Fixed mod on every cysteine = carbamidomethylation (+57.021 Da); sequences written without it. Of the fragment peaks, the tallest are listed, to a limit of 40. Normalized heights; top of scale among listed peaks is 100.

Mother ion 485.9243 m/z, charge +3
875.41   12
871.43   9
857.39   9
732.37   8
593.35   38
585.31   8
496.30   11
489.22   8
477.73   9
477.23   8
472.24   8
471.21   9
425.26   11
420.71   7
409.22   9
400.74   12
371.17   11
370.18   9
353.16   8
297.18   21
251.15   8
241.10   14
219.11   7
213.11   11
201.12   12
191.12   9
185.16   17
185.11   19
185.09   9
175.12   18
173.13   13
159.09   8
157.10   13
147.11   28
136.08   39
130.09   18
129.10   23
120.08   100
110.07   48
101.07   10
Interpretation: SPSSLLYDPALHR
P(correct): 99%
Next best: n/a
Modified residues: none; Theoretical neutral mass: 1454.7518 Da; Matched intensity: 36%; Precursor neutral mass: 1454.751 Da; Stretches of unproven order: S1-P2, S3-L5, Y7-D8, L11-H12
Peak labels: y1 = 175.12 | y3 = 425.26 | y4 = 496.30 | y5 = 593.35 | y5^2 = 297.18 | y7 = 871.43 | b2 = 185.09 | b5 = 472.24 | b6 = 585.31 | a2 = 157.10 | imm H = 110.07 | imm Y = 136.08

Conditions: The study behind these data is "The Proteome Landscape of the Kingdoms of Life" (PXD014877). Conditions of this sample: organism: Gallus gallus; fraction: high-pH fraction 7. Protease used: trypsin. Fragmentation: HCD; instrument: Q Exactive.